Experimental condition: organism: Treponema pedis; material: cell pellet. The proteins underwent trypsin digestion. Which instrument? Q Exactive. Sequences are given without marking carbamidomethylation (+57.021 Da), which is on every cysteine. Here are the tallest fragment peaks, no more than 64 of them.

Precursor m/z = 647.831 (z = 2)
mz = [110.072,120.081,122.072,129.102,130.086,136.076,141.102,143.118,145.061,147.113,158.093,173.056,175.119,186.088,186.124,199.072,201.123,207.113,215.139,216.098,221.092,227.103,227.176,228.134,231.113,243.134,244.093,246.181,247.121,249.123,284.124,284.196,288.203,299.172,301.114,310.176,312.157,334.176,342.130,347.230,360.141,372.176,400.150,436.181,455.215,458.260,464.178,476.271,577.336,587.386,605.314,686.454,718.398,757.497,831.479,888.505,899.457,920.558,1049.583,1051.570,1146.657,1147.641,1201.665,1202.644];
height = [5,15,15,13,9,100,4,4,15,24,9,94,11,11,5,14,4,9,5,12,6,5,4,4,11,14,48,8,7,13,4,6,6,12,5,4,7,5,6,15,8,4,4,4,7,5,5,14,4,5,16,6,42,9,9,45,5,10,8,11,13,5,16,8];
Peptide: DGAYGIIEETVK
Confidence: 99%
Modified residues: none
Formula: C57H91N13O21
Intensity explained: 66%
Cleavages seen: 10 of 11
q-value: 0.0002
From protein: Alpha-2-macroglobulin domain-containing protein (TPE_2584, S6A540)
Residues: 1237-1248
Order not shown by the fragments: D1-G2
Identified fragments:
mz,ion
129.102,y(1)-H2O
130.086,y(1)-NH3
136.076,immonium Y
145.061,a(2)
147.113,y(1)
173.056,b(2)
201.123,internal-TV
215.139,internal-IE-CO
216.098,a(3)
221.092,internal-YG
227.176,internal-II
243.134,internal-IE
244.093,b(3)
246.181,y(2)
284.196,internal-GII
334.176,internal-YGI
342.130,internal-EET-H2O
347.230,y(3)
360.141,internal-EET
372.176,internal-IEE
436.181,a(5)
458.260,y(4)-H2O
464.178,b(5)
476.271,y(4)
605.314,y(5)
718.398,y(6)
831.479,y(7)
888.505,y(8)
1051.570,y(9)